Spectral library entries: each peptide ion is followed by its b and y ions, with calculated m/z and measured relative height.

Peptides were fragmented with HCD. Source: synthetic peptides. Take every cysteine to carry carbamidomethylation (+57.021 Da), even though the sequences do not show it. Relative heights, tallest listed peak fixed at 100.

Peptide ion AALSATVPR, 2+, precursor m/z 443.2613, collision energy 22
143.081(18) = b2
175.119(1) = y1
256.166(21) = b3
272.166(14) = y5++
272.172(14) = y2
315.682(2) = y6++
343.198(11) = b4
371.240(10) = y3
372.224(36) = y7++
407.743(2) = y8++
414.235(4) = b5
472.288(39) = y4
515.282(2) = b6
543.325(47) = y5
614.351(1) = b7
630.357(100) = y6
743.441(24) = y7
814.478(1) = y8

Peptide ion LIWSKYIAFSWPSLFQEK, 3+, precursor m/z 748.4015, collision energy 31
147.113(6) = y1
227.175(13) = b2
276.155(3) = y2
404.214(6) = y3
413.255(1) = b3
424.729(39) = y7++
488.287(1) = b8++
500.287(1) = b4
517.769(3) = y8++
551.282(12) = y4
628.382(1) = b5
664.366(9) = y5
751.398(19) = y6
791.445(6) = b6
848.451(100) = y7
872.459(1) = y14++
904.529(5) = b7
975.566(7) = b8
1009.015(3) = y16++
1034.531(7) = y8
1121.563(7) = y9
1209.667(6) = b10
1268.631(1) = y10
1339.668(3) = y11

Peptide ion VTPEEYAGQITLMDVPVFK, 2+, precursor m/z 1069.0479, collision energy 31
147.113(5) = y1
201.123(5) = b2
294.181(26) = y2
298.176(2) = b3
393.250(3) = y3
427.219(2) = b4
490.302(100) = y4
556.261(3) = b5
589.371(25) = y5
704.398(11) = y6
719.325(3) = b6
790.362(4) = b7
835.438(13) = y7
948.522(8) = y8
968.990(8) = y17++
975.442(3) = b9
1049.570(25) = y9
1088.526(3) = b10
1162.654(15) = y10
1290.713(6) = y11
1347.734(26) = y12
1418.771(16) = y13
1581.834(9) = y14
1710.877(3) = y15
1839.920(1) = y16
1936.973(1) = y17

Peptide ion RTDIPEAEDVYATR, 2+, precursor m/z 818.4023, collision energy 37
175.119(44) = y1
258.156(5) = b2
276.167(7) = y2
347.204(5) = y3
373.183(100) = b3
392.203(2) = b7++
456.725(2) = b8++
486.267(26) = b4
510.267(7) = y4
514.238(3) = b9++
575.772(2) = y10++
609.336(69) = y5
645.304(1) = b11++
712.362(15) = b6
724.362(9) = y6
783.400(6) = b7
853.405(3) = y7
912.442(8) = b8
924.442(17) = y8
1027.469(67) = b9
1053.485(6) = y9
1126.537(13) = b10
1150.537(53) = y10
1263.622(33) = y11
1289.601(5) = b11
1360.638(4) = b12
1378.649(7) = y12
1461.686(4) = b13
1479.696(8) = y13

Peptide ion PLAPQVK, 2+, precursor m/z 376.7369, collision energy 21
147.113(13) = y1
211.144(36) = b2
282.181(17) = b3
471.293(31) = y4
507.293(7) = b5
542.330(100) = y5
606.361(5) = b6
655.414(49) = y6

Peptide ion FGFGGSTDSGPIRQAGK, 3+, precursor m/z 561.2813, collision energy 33
147.113(6) = y1
204.134(14) = y2
205.097(34) = b2
275.171(6) = y3
352.166(2) = b3
385.238(4) = y7++
403.230(4) = y4
409.187(1) = b4
413.748(3) = y8++
457.264(24) = y9++
466.208(1) = b5
514.778(7) = y10++
559.331(11) = y5
565.302(12) = y11++
608.818(14) = y12++
637.328(33) = y13++
665.839(100) = y14++
672.415(2) = y6
739.373(23) = y15++
767.884(40) = y16++
769.468(15) = y7
826.489(17) = y8
913.521(25) = y9
1028.548(14) = y10
1129.596(6) = y11
1216.628(2) = y12
1273.650(1) = y13
1330.671(3) = y14
1407.665(1) = b14

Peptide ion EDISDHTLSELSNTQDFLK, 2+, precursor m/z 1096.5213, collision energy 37
147.113(100) = y1
245.077(82) = b2
260.197(57) = y2
522.292(64) = y4
650.351(42) = y5
697.279(56) = b6
893.392(48) = b16++
911.411(44) = b8
952.473(38) = y8
1127.485(54) = b10
1240.569(58) = b11
1281.632(52) = y11

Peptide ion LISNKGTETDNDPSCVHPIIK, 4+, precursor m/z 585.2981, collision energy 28
147.113(12) = y1
227.175(24) = b2
260.197(7) = y2
304.200(2) = y5++
314.207(1) = b3
350.864(2) = y9+++
373.281(1) = y3
422.232(1) = b8++
433.749(3) = y7++
470.334(33) = y4
477.266(5) = y8++
499.245(2) = y13+++
525.792(100) = y9++
530.269(2) = b10++
583.305(10) = y10++
607.393(14) = y5
637.647(5) = y17+++
640.327(8) = y11++
644.804(2) = b12++
675.662(4) = y18+++
693.331(8) = b13++
693.665(4) = b19+++
697.840(6) = y12++
704.672(69) = y19+++
706.461(7) = y6
714.414(2) = b7
742.367(14) = y20+++
748.364(6) = y13++
812.885(3) = y14++
843.457(4) = b8
863.409(3) = y15++
866.492(10) = y7
891.920(10) = y16++
953.524(10) = y8
955.967(4) = y17++
983.452(4) = b18++
1050.576(24) = y9
1056.505(1) = y19++
1059.532(2) = b10
1165.603(2) = y10

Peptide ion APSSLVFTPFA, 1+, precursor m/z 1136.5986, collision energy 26
237.123(3) = y2
256.129(5) = b3
334.176(49) = y3
343.161(7) = b4
435.224(28) = y4
456.245(35) = b5
555.314(82) = b6
582.292(7) = y5
702.382(55) = b7
803.430(100) = b8
900.483(5) = b9
1047.551(12) = b10